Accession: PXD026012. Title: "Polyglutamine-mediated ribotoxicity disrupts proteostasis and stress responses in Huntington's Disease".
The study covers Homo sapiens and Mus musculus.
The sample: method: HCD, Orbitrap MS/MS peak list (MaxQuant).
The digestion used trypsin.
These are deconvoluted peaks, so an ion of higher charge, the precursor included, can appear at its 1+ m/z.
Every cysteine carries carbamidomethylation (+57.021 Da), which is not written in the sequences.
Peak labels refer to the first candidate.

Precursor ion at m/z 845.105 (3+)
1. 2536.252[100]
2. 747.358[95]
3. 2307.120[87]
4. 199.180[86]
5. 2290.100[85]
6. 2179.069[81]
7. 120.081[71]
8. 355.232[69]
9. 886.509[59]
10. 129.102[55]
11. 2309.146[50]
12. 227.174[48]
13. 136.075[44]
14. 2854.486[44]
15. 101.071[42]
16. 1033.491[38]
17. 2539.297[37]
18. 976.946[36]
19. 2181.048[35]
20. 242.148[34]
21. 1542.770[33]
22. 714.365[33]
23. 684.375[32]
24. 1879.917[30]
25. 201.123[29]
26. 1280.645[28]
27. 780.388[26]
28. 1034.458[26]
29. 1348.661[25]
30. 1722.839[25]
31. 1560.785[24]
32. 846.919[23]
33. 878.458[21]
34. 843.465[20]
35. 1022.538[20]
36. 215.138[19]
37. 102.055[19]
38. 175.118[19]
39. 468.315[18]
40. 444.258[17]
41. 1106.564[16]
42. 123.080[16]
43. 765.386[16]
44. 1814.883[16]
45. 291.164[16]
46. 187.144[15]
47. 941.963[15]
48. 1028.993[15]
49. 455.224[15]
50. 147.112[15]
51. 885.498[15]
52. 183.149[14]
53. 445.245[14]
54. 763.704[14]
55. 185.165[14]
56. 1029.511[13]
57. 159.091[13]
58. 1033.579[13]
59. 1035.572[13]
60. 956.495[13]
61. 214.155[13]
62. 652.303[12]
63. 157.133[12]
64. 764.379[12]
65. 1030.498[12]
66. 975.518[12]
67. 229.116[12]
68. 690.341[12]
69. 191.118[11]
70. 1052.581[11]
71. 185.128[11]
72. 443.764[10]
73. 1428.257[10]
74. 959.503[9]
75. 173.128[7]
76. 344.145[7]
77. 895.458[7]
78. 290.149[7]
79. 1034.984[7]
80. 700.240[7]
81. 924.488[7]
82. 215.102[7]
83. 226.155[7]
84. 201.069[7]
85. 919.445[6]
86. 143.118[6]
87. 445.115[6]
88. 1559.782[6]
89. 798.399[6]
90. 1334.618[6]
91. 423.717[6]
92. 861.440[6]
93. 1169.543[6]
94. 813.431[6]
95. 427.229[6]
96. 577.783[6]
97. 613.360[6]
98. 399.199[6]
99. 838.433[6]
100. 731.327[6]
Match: unassigned
Neutral mass: 2532.293 Da